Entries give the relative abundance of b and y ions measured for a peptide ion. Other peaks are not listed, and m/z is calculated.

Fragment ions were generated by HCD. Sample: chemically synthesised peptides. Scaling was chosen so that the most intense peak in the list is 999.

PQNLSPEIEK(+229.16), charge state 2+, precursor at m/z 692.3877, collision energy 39
[226.119, 929] b2 / [340.162, 829] b3 / [376.276, 679] y1 / [422.753, 40] y5^2 / [453.246, 120] b4
[505.318, 470] y2 / [540.278, 60] b5 / [618.402, 360] y3 / [747.445, 120] y4 / [844.498, 999] y5
[931.530, 330] y6 / [1044.614, 100] y7 / [1158.657, 60] y8

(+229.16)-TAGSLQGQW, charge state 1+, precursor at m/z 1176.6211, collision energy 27
[331.218, 100] b1 / [402.255, 210] b2 / [459.276, 80] b3 / [518.236, 20] y4 / [546.308, 250] b4
[659.393, 470] b5 / [787.451, 739] b6 / [844.473, 320] b7 / [846.410, 60] y8 / [972.531, 999] b8

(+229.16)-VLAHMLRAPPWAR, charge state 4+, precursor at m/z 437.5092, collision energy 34
[175.119, 190] y1 / [246.156, 80] y2 / [265.148, 20] y4^2 / [285.165, 20] y7^3 / [313.674, 50] y5^2
[325.713, 210] b4^2 / [329.239, 260] b1 / [350.886, 190] b7^3 / [374.565, 100] b8^3 / [391.233, 40] b5^2
[406.916, 140] b9^3 / [412.226, 280] y10^3 / [427.243, 50] y7^2 / [432.235, 140] y3 / [435.905, 30] y11^3
[439.267, 30] b10^3 / [442.323, 490] b2 / [447.775, 20] b6^2 / [483.785, 370] y8^2 / [501.294, 10] b11^3
[513.360, 759] b3 / [525.826, 110] b7^2 / [529.288, 270] y4 / [549.305, 999] y9^2 / [561.344, 120] b8^2
[617.835, 230] y10^2 / [626.341, 120] y5 / [650.419, 40] b4 / [653.354, 70] y11^2 / [697.378, 60] y6
[709.896, 40] y12^2

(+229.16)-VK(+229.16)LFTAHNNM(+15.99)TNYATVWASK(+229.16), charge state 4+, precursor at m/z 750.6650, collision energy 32
[360.716, 62] y4^2 / [376.276, 333] y1 / [463.308, 791] y2 / [495.298, 62] b9^3 / [534.345, 916] y3
[544.310, 83] b10^3 / [559.871, 42] b6^2 / [577.992, 104] b11^3 / [616.006, 520] b12^3 / [628.400, 104] b7^2
[670.361, 520] b13^3 / [685.421, 83] b8^2 / [694.040, 333] b14^3 / [720.424, 999] y4 / [727.722, 62] b15^3
[742.443, 104] b9^2 / [815.961, 62] b10^2 / [819.493, 166] y5 / [866.484, 42] b11^2 / [920.540, 146] y6
[923.506, 104] b12^2 / [991.577, 83] y7 / [1005.038, 104] b13^2 / [1040.556, 104] b14^2 / [1091.080, 104] b15^2
[1140.614, 42] b16^2

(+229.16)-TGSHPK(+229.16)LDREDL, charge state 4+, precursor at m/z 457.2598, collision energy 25
[306.669, 230] b4^2 / [356.219, 80] b6^3 / [388.239, 30] b2 / [393.913, 20] b7^3 / [405.570, 460] y8^3
[432.255, 30] b8^3 / [451.256, 20] y9^3 / [475.271, 270] b3 / [532.273, 30] y4 / [559.324, 100] y7^2
[607.851, 999] y8^2 / [612.330, 190] b4 / [647.299, 30] y5 / [760.384, 60] y6

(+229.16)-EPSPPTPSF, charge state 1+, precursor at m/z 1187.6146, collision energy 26
[350.171, 30] y3 / [359.213, 170] b1 / [456.266, 30] b2 / [543.298, 270] b3 / [548.271, 20] y5
[640.350, 20] b4 / [645.324, 999] y6 / [732.356, 30] y7 / [829.409, 519] y8 / [838.451, 470] b6
[1022.536, 90] b8

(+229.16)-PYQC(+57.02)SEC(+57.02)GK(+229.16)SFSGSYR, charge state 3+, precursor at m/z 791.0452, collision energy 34
[175.119, 999] y1 / [338.182, 150] y2 / [425.214, 60] y3 / [482.236, 110] y4 / [490.286, 420] b2
[569.268, 180] y5 / [609.327, 240] y9^2 / [618.345, 529] b3 / [689.343, 749] y10^2 / [716.336, 180] y6
[753.864, 160] y11^2 / [778.376, 250] b4 / [784.884, 609] b9^2 / [797.380, 210] y12^2 / [803.368, 350] y7
[828.400, 340] b10^2 / [865.408, 160] b5 / [877.395, 380] y13^2 / [901.934, 220] b11^2 / [941.425, 310] y14^2
[945.450, 230] b12^2 / [973.961, 200] b13^2 / [994.450, 370] b6 / [1017.477, 470] b14^2 / [1022.956, 190] y15^2
[1099.008, 559] b15^2

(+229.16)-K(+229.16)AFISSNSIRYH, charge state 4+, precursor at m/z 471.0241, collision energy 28
[156.077, 999] y1 / [294.218, 60] b1^2 / [294.666, 40] y4^2 / [319.140, 60] y2 / [329.736, 80] b2^2
[338.182, 170] y5^2 / [395.204, 100] y6^2 / [403.270, 579] b3^2 / [438.720, 60] y7^2 / [459.812, 370] b4^2
[475.241, 280] y3 / [482.236, 30] y8^2 / [503.328, 450] b5^2 / [521.652, 500] b10^3 / [546.845, 430] b6^2
[588.325, 240] y4 / [603.866, 340] b7^2 / [647.382, 150] b8^2 / [675.357, 270] y5 / [789.400, 120] y6
[876.432, 50] y7 / [963.464, 30] y8